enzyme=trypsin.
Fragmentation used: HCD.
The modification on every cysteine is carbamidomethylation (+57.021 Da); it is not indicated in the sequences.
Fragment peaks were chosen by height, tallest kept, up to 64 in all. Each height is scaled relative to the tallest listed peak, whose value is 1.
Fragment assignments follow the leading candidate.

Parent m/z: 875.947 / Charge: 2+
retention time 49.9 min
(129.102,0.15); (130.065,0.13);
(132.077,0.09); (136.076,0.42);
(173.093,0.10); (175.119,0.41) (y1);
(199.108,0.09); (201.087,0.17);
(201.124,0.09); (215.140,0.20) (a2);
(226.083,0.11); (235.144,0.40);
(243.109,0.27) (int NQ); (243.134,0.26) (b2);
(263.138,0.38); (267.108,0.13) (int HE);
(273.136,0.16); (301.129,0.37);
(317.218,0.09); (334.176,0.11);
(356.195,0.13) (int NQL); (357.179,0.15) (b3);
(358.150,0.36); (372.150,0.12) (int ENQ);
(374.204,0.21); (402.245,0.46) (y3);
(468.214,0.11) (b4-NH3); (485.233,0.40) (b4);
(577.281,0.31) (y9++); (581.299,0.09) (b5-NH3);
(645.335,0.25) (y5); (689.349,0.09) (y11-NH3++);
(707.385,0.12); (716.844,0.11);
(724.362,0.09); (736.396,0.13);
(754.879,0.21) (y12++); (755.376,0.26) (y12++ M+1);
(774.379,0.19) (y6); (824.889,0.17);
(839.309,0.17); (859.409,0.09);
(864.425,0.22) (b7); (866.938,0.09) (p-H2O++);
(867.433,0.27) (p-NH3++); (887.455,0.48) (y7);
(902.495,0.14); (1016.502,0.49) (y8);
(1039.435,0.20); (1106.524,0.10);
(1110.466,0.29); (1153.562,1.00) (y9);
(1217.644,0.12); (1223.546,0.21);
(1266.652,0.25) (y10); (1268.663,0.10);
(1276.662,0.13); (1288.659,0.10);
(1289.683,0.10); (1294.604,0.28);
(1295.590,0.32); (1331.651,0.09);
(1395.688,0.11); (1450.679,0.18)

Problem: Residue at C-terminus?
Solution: Arginine [R].

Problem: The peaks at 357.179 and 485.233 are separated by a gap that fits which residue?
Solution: For a gap of 128.054, the match is glutamine (Q), with residue mass 128.059.

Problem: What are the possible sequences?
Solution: LENQLHELEQDLNR (0.90)
Another precursor seems to contribute: VYAEADTVENTLQLGK/2 at m/z 875.95, with b2 263.138, y3 317.218, b3 334.176, y8 902.495, y11 1217.644